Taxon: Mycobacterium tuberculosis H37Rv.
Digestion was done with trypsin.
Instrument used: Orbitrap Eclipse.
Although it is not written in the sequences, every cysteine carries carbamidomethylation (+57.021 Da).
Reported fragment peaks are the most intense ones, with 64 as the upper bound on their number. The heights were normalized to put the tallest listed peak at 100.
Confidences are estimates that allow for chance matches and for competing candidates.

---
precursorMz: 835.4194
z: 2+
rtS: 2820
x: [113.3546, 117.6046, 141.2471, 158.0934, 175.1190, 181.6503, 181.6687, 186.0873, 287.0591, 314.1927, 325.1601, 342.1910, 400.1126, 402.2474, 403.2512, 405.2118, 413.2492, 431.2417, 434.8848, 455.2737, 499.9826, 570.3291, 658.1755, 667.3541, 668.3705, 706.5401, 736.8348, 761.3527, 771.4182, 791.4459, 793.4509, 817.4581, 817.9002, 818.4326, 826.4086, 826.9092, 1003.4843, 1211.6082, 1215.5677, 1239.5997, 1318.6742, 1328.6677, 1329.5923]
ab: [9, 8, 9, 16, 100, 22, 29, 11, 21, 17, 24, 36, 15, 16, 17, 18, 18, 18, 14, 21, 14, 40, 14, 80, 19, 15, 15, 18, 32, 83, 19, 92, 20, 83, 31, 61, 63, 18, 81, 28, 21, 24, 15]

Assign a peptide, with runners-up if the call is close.
ANRLPDELSGGEQQR (99%)

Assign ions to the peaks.
y1 175.1190
y11 1215.5677
b6 667.3541
y9 1003.4843
parent-NH3++ 826.9092
b3 342.1910
parent-H2O++ 826.4086
b12 1239.5997
b3-NH3 325.1601
y12 1328.6677
b4 455.2737
y7 761.3527
y3 431.2417
a12 1211.6082
a3 314.1927
a2 158.0934
b2 186.0873

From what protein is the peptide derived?
Cell division ATP-binding protein FtsE (ftsE, O05779), residues 133 to 147.